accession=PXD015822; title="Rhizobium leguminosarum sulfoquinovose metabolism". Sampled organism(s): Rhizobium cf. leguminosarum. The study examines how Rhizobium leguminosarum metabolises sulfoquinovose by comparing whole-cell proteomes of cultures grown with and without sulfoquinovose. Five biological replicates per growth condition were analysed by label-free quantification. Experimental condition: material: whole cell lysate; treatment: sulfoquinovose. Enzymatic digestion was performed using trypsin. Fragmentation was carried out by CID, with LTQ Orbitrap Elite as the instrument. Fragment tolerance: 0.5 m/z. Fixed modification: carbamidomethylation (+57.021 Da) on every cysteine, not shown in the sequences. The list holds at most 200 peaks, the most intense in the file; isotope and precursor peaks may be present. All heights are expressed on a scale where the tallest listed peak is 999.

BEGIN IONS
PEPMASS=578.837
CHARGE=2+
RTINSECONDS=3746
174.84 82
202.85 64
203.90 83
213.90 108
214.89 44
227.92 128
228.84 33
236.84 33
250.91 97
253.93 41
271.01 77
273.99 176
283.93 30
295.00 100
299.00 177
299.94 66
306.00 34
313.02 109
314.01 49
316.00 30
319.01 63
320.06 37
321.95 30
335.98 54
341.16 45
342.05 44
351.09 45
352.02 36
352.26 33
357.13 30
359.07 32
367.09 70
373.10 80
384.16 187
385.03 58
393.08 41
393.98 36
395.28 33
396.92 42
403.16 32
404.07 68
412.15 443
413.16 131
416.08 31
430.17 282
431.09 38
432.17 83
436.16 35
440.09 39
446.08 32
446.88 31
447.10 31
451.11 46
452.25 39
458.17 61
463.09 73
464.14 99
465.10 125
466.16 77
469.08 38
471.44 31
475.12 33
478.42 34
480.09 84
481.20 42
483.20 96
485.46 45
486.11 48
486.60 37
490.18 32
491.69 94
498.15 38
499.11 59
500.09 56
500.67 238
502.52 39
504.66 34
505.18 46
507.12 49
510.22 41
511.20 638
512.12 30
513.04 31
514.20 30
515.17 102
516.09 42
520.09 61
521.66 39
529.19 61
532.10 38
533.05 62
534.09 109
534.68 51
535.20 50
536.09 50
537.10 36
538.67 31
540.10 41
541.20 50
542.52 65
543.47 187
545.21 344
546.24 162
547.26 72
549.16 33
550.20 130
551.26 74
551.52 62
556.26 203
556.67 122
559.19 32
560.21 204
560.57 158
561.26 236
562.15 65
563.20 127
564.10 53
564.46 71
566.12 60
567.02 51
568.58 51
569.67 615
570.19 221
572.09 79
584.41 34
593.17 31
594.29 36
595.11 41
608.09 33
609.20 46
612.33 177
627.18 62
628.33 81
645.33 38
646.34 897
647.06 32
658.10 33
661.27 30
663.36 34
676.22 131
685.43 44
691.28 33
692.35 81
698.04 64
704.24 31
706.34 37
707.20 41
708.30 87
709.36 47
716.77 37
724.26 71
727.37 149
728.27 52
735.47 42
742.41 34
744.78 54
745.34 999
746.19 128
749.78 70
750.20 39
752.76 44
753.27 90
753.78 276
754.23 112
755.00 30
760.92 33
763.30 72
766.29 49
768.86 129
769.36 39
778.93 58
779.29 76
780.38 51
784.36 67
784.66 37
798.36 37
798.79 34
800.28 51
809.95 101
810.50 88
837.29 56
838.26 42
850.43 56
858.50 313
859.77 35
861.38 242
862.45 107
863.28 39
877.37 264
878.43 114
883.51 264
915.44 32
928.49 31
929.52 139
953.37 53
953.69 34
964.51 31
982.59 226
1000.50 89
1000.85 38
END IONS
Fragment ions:
m/z 273.99: y2+
m/z 373.10: y3+
m/z 430.17: y4+
m/z 545.21: y5+
m/z 646.34: y6+
m/z 745.34: y7+
m/z 858.50: y8+
m/z 929.52: y9+
m/z 1000.50: y10+
m/z 500.67: y10++
m/z 550.20: y11++
m/z 227.92: b3+
m/z 299.00: b4+
m/z 412.15: b5+
m/z 511.20: b6+
m/z 612.33: b7+
m/z 727.37: b8+
m/z 784.36: b9+
m/z 883.51: b10+
m/z 982.59: b11+
m/z 384.16: a5+
m/z 569.67: p-H2O++
m/z 413.16: b5+ isotope
m/z 431.09: y4+ isotope
m/z 512.12: b6+ isotope
m/z 546.24: y5+ isotope
m/z 746.19: y7+ isotope
Proposed sequence: GVAALVTDGVVR, probability 99%
Elemental formula: C50H89N15O16; Calculated mass: 1155.6612 Da; Bonds covered: 11 of 11; Measured neutral mass: 1155.659 Da; Order not shown by the fragments: none